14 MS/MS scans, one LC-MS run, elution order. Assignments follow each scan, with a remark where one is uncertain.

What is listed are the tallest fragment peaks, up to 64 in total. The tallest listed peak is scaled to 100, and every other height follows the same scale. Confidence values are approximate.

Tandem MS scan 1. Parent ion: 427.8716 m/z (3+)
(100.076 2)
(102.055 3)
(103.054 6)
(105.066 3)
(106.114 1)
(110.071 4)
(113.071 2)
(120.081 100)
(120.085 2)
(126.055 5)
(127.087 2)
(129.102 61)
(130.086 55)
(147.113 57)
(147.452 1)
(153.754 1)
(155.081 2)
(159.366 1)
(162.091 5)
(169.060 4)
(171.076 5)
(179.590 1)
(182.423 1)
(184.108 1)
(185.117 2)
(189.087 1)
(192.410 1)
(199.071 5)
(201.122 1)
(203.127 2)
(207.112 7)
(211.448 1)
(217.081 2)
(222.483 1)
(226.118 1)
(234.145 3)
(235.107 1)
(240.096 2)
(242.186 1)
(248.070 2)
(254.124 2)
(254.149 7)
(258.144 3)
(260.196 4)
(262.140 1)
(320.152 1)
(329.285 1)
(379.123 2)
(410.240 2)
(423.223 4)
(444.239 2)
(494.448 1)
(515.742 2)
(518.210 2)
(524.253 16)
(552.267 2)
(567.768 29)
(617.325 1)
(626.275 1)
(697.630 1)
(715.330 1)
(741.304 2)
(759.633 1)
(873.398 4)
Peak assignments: 120.081 imm. F; 127.087 internal-PG-CO; 129.102 y1-H2O; 130.086 y1-NH3; 147.113 y1; 155.081 internal-PG; 171.076 internal-TS-H2O; 189.087 internal-TS; 207.112 a2; 226.118 internal-PGA; 234.145 y2; 235.107 b2; 248.070 internal-SC(+57.02); 444.239 y9++; 515.742 y10-NH3++; 518.210 internal-SC(+57.02)NR; 524.253 y10++; 567.768 y11++; 617.325 y7
ID: FSC(+57.02)NRPGAGTSK
Chance of being right: 0.85
Lower-ranked matches: another sequence or form 0.15

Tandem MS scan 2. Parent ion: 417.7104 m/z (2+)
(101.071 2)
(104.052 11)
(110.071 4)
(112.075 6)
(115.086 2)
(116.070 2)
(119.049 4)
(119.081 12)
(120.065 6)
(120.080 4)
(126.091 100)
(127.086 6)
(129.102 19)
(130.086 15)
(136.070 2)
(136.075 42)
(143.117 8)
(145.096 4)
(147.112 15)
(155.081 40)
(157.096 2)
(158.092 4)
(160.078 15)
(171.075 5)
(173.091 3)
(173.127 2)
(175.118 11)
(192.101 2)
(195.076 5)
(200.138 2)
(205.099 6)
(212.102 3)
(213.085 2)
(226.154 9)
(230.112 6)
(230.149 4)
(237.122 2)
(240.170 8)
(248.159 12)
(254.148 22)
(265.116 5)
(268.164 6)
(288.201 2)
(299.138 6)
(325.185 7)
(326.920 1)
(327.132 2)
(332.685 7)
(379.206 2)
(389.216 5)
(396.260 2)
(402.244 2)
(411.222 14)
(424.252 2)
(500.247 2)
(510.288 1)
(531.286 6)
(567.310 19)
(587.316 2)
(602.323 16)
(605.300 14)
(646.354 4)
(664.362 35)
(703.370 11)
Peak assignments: 104.052 imm. M; 158.092 y1-NH3; 175.118 y1; 205.099 a2; 288.201 y2; 402.244 y3; 531.286 y4; 602.323 y5; 703.370 y6
ID: MTAENIR
Chance of being right: 0.90
Lower-ranked matches: none close
Looks chimeric with: GIPGVYTK/2 at m/z 417.74, with 147.112 y1; 248.159 y2; 268.164 b3; 325.185 b4; 411.222 y3; 424.252 b5; 510.288 y4; 567.310 y5; 587.316 b6; 664.362 y6

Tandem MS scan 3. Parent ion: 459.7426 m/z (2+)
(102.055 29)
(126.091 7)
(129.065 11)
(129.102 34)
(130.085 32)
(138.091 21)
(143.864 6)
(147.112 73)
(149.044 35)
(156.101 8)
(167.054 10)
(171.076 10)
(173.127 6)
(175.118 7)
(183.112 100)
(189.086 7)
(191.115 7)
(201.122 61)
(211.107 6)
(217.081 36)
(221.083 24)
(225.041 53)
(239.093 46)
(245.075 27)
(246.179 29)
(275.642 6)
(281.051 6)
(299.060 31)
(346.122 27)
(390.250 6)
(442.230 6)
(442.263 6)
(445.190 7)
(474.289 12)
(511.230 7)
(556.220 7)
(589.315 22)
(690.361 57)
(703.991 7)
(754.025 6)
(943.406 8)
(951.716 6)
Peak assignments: 102.055 a1; 129.102 y1-H2O; 130.085 y1-NH3; 147.112 y1; 201.122 a2; 211.107 b2-H2O; 246.179 y2; 346.122 internal-TDE; 445.190 b4; 474.289 y4; 556.220 b5-H2O; 589.315 y5; 690.361 y6
ID: EVTDEVVK
Chance of being right: 0.95
Lower-ranked matches: none close

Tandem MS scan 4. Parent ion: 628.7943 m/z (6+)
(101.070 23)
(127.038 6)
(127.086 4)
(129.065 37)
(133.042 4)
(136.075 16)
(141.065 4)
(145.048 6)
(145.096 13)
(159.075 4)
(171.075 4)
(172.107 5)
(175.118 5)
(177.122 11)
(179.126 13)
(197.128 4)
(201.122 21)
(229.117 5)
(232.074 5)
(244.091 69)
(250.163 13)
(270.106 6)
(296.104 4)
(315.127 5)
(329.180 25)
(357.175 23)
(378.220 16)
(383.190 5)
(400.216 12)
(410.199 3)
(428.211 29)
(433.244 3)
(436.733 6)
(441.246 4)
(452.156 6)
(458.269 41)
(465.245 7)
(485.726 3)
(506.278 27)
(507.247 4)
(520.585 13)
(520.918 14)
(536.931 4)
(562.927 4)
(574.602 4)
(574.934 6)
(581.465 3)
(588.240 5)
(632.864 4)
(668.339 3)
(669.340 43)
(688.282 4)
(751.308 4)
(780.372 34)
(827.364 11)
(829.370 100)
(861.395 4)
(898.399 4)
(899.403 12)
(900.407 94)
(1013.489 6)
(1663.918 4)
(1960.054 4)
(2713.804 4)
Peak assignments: -
ID: no confident match

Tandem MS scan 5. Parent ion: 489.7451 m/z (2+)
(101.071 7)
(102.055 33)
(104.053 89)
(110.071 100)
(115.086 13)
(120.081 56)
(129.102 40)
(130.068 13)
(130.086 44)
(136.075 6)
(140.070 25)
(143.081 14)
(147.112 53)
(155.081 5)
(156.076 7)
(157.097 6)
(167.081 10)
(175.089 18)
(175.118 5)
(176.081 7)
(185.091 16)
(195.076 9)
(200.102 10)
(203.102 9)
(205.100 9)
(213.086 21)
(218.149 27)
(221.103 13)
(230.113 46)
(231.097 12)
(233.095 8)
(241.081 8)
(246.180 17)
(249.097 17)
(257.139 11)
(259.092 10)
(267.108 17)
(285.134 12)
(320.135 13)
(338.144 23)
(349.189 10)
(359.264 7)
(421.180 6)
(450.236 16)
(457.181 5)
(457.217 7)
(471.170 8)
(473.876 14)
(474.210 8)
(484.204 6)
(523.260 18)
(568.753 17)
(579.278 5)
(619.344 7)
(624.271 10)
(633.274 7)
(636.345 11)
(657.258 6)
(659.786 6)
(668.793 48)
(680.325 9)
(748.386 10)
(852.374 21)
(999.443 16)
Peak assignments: 102.055 a1; 104.053 imm. M; 129.102 y1-H2O; 130.086 y1-NH3; 147.112 y1; 203.102 a2; 213.086 b2-H2O; 231.097 b2; 246.180 y2; 359.264 y3; 471.170 b4-H2O; 619.344 y5; 748.386 y6
ID: ETEEMLVK
Chance of being right: 0.85
Lower-ranked matches: another sequence or form 0.15
Looks chimeric with: MAEHFGDTETMAK/3 at m/z 489.88, with 218.149 y2; 349.189 y3; 450.236 y4; 579.278 y5; 680.325 y6; 852.374 y8; 999.443 y9

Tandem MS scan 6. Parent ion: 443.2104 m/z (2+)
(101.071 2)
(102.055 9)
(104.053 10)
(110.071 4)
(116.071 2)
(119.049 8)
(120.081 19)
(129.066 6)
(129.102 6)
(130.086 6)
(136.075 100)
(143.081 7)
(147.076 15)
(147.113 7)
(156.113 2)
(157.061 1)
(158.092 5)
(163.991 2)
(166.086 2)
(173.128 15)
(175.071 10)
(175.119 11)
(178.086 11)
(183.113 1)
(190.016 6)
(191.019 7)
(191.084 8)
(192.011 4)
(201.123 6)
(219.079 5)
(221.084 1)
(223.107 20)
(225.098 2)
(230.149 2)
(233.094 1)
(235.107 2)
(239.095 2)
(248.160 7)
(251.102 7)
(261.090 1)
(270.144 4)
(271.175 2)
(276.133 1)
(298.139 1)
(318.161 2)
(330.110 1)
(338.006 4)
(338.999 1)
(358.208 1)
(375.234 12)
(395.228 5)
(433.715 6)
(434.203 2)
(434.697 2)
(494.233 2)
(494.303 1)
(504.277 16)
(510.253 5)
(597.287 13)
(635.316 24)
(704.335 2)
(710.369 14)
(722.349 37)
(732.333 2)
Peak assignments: 102.055 imm. E; 104.053 imm. M; 136.075 imm. Y; 158.092 y1-NH3; 173.128 internal-SL-CO; 175.119 y1; 183.113 internal-SL-H2O; 191.084 internal-SM-CO; 201.123 internal-SL; 219.079 internal-SM; 223.107 a2; 233.094 b2-H2O; 251.102 b2; 261.090 internal-ME; 271.175 y2-NH3; 318.161 y5++; 358.208 y3-NH3; 375.234 y3; 434.203 p-H2O++; 434.697 p-NH3++; 504.277 y4; 635.316 y5; 704.335 y6-H2O; 722.349 y6
ID: YSMESLR
Chance of being right: 0.85
Lower-ranked matches: another sequence or form 0.15

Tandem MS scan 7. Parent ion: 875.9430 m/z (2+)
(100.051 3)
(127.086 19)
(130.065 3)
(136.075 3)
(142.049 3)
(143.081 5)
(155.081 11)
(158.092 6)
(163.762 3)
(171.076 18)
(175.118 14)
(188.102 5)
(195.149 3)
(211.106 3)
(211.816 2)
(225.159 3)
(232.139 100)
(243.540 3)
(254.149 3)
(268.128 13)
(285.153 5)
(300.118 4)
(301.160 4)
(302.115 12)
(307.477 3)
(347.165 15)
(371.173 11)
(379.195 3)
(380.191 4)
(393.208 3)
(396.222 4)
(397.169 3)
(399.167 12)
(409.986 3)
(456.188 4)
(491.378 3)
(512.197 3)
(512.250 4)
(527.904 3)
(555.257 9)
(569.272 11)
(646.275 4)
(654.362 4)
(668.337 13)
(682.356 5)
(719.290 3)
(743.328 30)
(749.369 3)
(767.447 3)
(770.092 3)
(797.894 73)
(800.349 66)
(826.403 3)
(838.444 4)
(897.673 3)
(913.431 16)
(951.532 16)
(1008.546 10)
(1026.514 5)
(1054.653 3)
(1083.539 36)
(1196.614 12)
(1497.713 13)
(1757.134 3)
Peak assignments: -
ID: none found

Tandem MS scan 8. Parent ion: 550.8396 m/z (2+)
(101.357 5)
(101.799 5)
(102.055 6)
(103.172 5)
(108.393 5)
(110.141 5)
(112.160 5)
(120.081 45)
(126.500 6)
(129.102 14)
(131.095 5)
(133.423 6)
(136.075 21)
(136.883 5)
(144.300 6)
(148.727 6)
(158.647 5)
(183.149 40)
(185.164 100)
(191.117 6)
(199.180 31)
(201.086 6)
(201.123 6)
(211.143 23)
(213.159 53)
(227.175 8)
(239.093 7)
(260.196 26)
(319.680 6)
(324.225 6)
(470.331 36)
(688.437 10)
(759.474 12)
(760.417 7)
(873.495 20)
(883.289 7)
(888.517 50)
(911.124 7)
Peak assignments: 102.055 imm. E; 120.081 imm. F; 129.102 y1-H2O; 183.149 internal-PI-CO; 185.164 a2; 199.180 internal-IL-CO; 201.086 internal-EA; 211.143 internal-PI; 213.159 b2; 227.175 internal-IL; 260.196 y2; 324.225 internal-PIL; 470.331 y4; 688.437 y6; 759.474 y7; 888.517 y8
ID: IVEAFAPILK
Chance of being right: 0.90
Lower-ranked matches: none close

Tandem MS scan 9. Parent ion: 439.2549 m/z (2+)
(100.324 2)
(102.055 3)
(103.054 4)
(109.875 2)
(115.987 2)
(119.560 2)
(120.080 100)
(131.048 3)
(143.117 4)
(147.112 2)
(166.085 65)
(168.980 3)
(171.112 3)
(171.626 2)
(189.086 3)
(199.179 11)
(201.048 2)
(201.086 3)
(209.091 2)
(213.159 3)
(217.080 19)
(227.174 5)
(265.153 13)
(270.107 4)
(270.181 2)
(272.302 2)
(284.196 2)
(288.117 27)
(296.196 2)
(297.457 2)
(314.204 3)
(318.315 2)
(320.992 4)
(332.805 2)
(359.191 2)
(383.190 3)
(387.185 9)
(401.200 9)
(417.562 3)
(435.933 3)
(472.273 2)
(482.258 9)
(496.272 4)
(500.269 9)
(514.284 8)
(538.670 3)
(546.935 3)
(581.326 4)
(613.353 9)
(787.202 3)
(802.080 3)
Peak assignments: -
ID: not identified

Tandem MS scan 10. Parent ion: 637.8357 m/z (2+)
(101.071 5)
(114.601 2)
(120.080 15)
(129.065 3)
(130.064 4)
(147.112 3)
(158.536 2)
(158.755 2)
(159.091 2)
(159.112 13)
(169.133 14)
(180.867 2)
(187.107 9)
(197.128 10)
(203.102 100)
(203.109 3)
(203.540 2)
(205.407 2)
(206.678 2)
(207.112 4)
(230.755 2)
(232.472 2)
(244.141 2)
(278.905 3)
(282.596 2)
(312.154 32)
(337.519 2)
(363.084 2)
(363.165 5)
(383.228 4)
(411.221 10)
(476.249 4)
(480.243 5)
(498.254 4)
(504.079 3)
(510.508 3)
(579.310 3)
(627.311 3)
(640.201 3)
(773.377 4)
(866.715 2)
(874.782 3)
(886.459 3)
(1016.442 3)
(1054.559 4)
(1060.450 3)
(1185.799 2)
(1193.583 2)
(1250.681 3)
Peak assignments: 101.071 imm. Q; 120.080 imm. F; 159.112 a2; 169.133 internal-VP-CO; 187.107 b2; 197.128 internal-VP; 203.102 y2; 312.154 internal-PVD; 363.165 internal-SFQ; 383.228 b4; 411.221 internal-VPVD; 476.249 internal-SFQL; 480.243 b5-H2O; 498.254 b5; 579.310 b6-H2O; 1054.559 b10-H2O
ID: SVPVDVSFQLPS
Chance of being right: 0.60
Lower-ranked matches: another sequence or form 0.40

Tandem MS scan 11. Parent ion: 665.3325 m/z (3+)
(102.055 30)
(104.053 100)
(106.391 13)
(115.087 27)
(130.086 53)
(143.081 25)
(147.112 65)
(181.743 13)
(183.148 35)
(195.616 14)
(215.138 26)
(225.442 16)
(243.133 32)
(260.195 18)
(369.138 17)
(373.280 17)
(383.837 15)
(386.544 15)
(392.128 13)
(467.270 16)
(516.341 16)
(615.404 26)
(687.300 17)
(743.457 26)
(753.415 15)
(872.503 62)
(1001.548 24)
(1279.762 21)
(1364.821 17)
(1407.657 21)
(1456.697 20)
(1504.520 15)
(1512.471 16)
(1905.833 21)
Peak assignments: 102.055 imm. E; 104.053 imm. M; 115.087 a2; 130.086 y1-NH3; 143.081 b2; 147.112 y1; 215.138 internal-TL; 243.133 internal-LE; 260.195 y2; 373.280 y3; 392.128 internal-MME; 615.404 y5; 743.457 y6; 872.503 y7; 1001.548 y8
ID: AAMMETSGTLEEQLELLK
Chance of being right: 0.90
Lower-ranked matches: none close

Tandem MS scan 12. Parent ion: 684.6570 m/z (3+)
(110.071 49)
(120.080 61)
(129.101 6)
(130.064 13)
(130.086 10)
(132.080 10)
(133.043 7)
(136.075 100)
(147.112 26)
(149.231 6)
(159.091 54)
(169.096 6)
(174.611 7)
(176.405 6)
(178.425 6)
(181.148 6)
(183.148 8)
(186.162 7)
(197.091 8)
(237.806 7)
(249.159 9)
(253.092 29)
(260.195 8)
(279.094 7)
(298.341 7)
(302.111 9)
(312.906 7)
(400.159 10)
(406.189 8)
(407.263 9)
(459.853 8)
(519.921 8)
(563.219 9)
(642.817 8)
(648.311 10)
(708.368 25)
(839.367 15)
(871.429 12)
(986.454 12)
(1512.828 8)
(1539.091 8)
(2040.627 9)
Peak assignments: 110.071 imm. H; 120.080 imm. F; 129.101 y1-H2O; 130.086 y1-NH3; 136.075 imm. Y; 147.112 y1; 159.091 imm. W; 249.159 a2; 253.092 internal-HD; 260.195 y2; 279.094 internal-DY; 302.111 internal-DW; 400.159 internal-HDF; 407.263 y3; 563.219 internal-HDFY; 708.368 y5; 839.367 b6; 871.429 y6; 986.454 y7
ID: YLHDFYLNDYDWFLK
Chance of being right: 0.98
Lower-ranked matches: none close

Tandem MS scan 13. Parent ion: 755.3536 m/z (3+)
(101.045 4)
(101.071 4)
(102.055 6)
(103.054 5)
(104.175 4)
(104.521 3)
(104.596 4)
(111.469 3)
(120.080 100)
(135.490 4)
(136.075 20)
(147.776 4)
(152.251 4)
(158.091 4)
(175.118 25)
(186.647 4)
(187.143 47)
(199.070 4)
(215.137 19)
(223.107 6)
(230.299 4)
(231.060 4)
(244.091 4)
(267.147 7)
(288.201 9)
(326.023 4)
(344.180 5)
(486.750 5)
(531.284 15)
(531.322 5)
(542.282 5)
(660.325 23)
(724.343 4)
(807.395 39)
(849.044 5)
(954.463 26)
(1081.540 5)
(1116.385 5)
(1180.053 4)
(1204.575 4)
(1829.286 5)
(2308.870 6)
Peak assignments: 102.055 imm. E; 120.080 imm. F; 136.075 imm. Y; 158.091 y1-NH3; 175.118 y1; 187.143 a2; 215.137 b2; 231.060 internal-DD; 244.091 internal-EN; 288.201 y2; 344.180 b3; 531.284 y4; 660.325 y5; 807.395 y6; 954.463 y7
ID: TLEMSYLDDELFFENELR
Chance of being right: 0.90
Lower-ranked matches: none close

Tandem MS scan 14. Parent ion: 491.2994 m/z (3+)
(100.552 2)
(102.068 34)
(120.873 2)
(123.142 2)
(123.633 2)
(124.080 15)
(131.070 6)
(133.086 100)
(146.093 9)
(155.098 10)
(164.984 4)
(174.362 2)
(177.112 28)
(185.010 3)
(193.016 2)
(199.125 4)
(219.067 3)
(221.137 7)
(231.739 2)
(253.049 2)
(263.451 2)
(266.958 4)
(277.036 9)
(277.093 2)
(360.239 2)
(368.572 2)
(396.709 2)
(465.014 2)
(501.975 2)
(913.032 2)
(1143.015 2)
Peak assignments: -
ID: no reliable match

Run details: Origin (species): Brugia malayi. Recorded for this sample: material: whole worms; time: adult female; treatment: PNGase F deglycosylation in 18O water; extract: total tryptic peptides (no enrichment). The protein sample was treated with trypsin for digestion. Tandem mass spectra were obtained on Q Exactive by means of HCD fragmentation.